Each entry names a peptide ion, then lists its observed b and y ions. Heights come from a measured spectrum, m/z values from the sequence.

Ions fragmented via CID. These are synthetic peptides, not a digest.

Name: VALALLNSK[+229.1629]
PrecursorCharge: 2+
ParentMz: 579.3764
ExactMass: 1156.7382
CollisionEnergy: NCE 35
#ProductMz|intensity|Annotation
284.197|120|b3
355.234|250|b4
376.276|989|y1
402.263|50|y5++
437.782|110|y6++
463.308|729|y2
468.318|779|b5
494.324|410|y7++
529.842|250|y8++
690.435|999|y4
695.445|200|b7
782.477|380|b8
803.519|400|y5
874.556|110|y6
987.640|10|y7
//

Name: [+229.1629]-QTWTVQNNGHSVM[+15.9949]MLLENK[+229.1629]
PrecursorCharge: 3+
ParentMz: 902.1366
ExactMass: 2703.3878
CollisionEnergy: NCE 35
#ProductMz|intensity|Annotation
358.229|118|b1
376.276|823|y1
459.276|118|b2
490.319|353|y2
611.840|118|y8++
619.361|646|y3
645.356|235|b3
655.357|118|y9++
698.352|705|b10++
723.886|353|y10++
732.445|999|y4
741.868|529|b11++
746.403|353|b4
752.397|176|y11++
791.402|470|b12++
809.418|353|y12++
845.472|940|b5
864.920|588|b13++
866.440|823|y13++
930.469|470|y14++
973.530|353|b6
976.570|470|y6
980.003|118|y15++
986.982|411|b15++
1030.527|235|y16++
1043.524|470|b16++
1087.573|294|b7
1108.046|294|b17++
1123.605|353|y7
1165.067|294|b18++
1174.090|235|y18++
1201.616|294|b8
1222.674|235|y8
1258.638|353|b9
1309.706|294|y9
1395.697|59|b10
1446.765|118|y10
1503.786|118|y11
//

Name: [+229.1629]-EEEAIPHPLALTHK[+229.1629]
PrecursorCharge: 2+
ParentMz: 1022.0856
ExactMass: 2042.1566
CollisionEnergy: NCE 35
#ProductMz|intensity|Annotation
359.213|30|b1
376.276|80|y1
488.255|70|b2
504.824|10|y7++
513.335|80|y2
614.382|70|y3
617.298|220|b3
621.880|20|y9++
658.856|20|b10++
688.335|619|b4
715.398|10|b11++
727.466|80|y4
778.462|10|y12++
798.503|60|y5
801.419|789|b5
834.451|20|b13++
842.983|30|y13++
898.472|30|b6
911.588|30|y6
1008.640|260|y7
1035.531|70|b7
1145.699|50|y8
1242.752|999|y9
1245.668|50|b9
1316.705|30|b10
1355.836|70|y10
1426.873|60|y11
1429.789|40|b11
1530.837|10|b12
1555.916|30|y12
1667.895|40|b13
//

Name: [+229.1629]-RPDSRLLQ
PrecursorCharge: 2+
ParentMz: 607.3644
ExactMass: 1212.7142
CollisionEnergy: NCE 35
#ProductMz|intensity|Annotation
260.160|4|y2
343.195|8|b4++
386.271|70|b1
421.246|29|b5++
477.788|53|b6++
483.324|8|b2
529.346|41|y4
534.330|189|b7++
598.351|999|b3
616.378|411|y5
685.383|4|b4
731.405|4|y6
828.457|127|y7
1067.652|4|b7
//

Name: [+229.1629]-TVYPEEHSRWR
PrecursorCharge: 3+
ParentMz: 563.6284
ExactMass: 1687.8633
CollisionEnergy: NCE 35
#ProductMz|intensity|Annotation
175.119|80|y1
259.153|30|y3++
331.218|80|b1
361.198|120|y2
371.199|659|y5++
430.286|250|b2
435.720|999|y6++
500.241|120|y7++
517.299|140|y3
543.277|539|b7++
548.768|719|y8++
586.793|110|b8++
593.350|330|b3
604.331|70|y4
630.299|60|y9++
664.843|330|b9++
679.834|210|y10++
741.390|30|y5
757.883|430|b10++
819.445|430|b5
948.488|250|b6
//

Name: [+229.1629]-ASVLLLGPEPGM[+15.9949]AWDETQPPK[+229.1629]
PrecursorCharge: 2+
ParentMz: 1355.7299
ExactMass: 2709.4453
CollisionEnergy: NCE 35
#ProductMz|intensity|Annotation
376.276|38|y1
388.239|38|b2
473.328|89|y2
487.308|240|b3
570.381|670|y3
600.392|582|b4
698.440|38|y4
713.476|860|b5
752.869|25|y11++
799.488|76|y5
801.395|51|y12++
826.560|999|b6
883.581|557|b7
914.443|25|y14++
928.530|266|y6
942.954|51|y15++
980.634|38|b8
999.496|25|y16++
1043.557|114|y7
1056.038|38|y17++
1109.677|480|b9
1112.580|51|y18++
1162.114|25|y19++
1205.630|25|y20++
1206.729|51|b10
1229.636|101|y8
1263.751|51|b11
1300.673|139|y9
1410.786|63|b12
1447.709|25|y10
1481.823|76|b13
1504.730|38|y11
1601.783|379|y12
1667.903|63|b14
1730.826|25|y13
1782.930|126|b15
1827.878|278|y14
1884.900|519|y15
1911.972|25|b16
1997.984|114|y16
//

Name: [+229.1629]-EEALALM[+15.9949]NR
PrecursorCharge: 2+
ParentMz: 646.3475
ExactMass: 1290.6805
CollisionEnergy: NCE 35
#ProductMz|intensity|Annotation
289.162|74|y2
310.663|21|y5++
359.213|584|b1
402.723|85|y7++
436.197|85|y3
488.255|999|b2
549.281|128|y4
559.292|521|b3
620.318|266|y5
672.377|542|b4
733.403|244|y6
743.414|808|b5
804.440|680|y7
856.498|712|b6
933.482|542|y8
1003.533|287|b7
1117.576|202|b8
//

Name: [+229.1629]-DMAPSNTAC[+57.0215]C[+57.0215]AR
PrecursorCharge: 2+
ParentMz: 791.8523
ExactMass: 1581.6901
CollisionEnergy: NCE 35
#ProductMz|intensity|Annotation
345.197|519|b1
406.187|20|y3
476.238|480|b2
547.275|599|b3
554.237|30|y10++
566.217|50|y4
637.254|80|y5
644.328|30|b4
731.360|40|b5
738.302|80|y6
845.402|150|b6
852.345|30|y7
939.377|50|y8
946.450|80|b7
1017.487|150|b8
1036.430|999|y9
1107.467|290|y10
1177.518|50|b9
1238.507|260|y11
1337.549|70|b10
1408.586|50|b11
//

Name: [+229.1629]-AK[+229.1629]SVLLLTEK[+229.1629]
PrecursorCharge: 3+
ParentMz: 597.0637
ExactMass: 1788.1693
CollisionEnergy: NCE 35
#ProductMz|intensity|Annotation
329.736|20|b2++
373.252|40|b3++
376.276|130|y1
422.786|300|b4++
479.328|400|b5++
505.318|130|y2
522.847|10|y7++
535.871|999|b6++
606.366|260|y3
642.936|160|b8++
707.458|80|b9++
719.450|220|y4
745.497|30|b3
832.534|130|y5
844.566|20|b4
945.618|70|y6
957.650|20|b5
1070.734|20|b6
1183.818|10|b7
//

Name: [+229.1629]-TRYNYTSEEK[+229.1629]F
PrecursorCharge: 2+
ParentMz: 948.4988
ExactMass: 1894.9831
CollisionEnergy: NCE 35
#ProductMz|intensity|Annotation
331.218|18|b1
487.319|109|b2
523.344|400|y2
622.809|36|b8++
650.382|36|b3
652.387|345|y3
687.330|73|b9++
764.425|73|b4
781.429|73|y4
783.393|309|y10++
865.959|999|b10++
868.461|182|y5
927.489|309|b5
969.509|127|y6
1028.536|54|b6
1115.568|54|b7
1132.572|91|y7
1244.611|363|b8
1246.615|109|y8
1373.653|418|b9
1409.679|164|y9
//

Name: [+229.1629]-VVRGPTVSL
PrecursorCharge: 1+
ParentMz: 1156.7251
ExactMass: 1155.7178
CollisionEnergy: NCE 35
#ProductMz|intensity|Annotation
329.239|120|b1
428.307|390|b2
516.303|20|y5
573.324|30|y6
584.408|999|b3
641.430|220|b4
729.425|150|y7
738.482|10|b5
828.494|210|y8
839.530|110|b6
938.598|330|b7
1025.630|709|b8
//

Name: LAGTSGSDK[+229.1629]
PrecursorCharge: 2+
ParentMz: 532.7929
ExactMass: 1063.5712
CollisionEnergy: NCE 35
#ProductMz|intensity|Annotation
185.128|100|b2
242.150|50|b3
318.182|33|y4++
343.198|283|b4
361.698|183|y5++
376.276|516|y1
412.222|366|y6++
430.230|133|b5
440.732|866|y7++
476.251|533|y8++
487.251|166|b6
491.303|583|y2
574.283|83|b7
578.335|450|y3
635.356|866|y4
689.310|150|b8
722.388|999|y5
823.436|100|y6
880.457|133|y7
//